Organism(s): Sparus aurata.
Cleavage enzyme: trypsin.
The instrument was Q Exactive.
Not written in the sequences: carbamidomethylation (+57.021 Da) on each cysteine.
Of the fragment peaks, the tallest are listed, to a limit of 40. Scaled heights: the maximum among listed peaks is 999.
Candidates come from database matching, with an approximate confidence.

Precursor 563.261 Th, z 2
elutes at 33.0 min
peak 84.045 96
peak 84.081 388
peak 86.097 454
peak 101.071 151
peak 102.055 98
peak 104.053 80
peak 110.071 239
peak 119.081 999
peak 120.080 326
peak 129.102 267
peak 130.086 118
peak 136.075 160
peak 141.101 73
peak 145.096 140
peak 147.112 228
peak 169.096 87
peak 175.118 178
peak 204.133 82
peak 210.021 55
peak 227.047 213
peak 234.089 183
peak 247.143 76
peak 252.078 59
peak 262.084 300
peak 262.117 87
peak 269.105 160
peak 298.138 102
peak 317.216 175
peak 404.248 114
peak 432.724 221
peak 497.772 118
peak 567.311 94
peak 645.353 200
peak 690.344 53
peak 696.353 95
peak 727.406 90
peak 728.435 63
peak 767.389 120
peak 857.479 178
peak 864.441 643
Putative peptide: TCPAEYSGLK [probable, 90%]
PTMs: only the fixed ones
Chemical formula: C48H76N12O17S
Bond coverage: 7 of 9
Organism: Sparus aurata
Precursor neutral mass: 1124.507 Da
Order not fixed by the main ion series: T1-C2, G8-L9
Fragment annotation:
  84.045 imm E-H2O
  84.081 imm K-NH3
  86.097 imm L/I
  102.055 imm E
  129.102 y1-H2O
  130.086 y1-NH3
  136.075 imm Y
  147.112 y1
  234.089 a2
  262.084 b2
  298.138 internal PAE
  317.216 y3
  404.248 y4
  432.724 y8 2+
  567.311 y5
  696.353 y6
  767.389 y7
  864.441 y8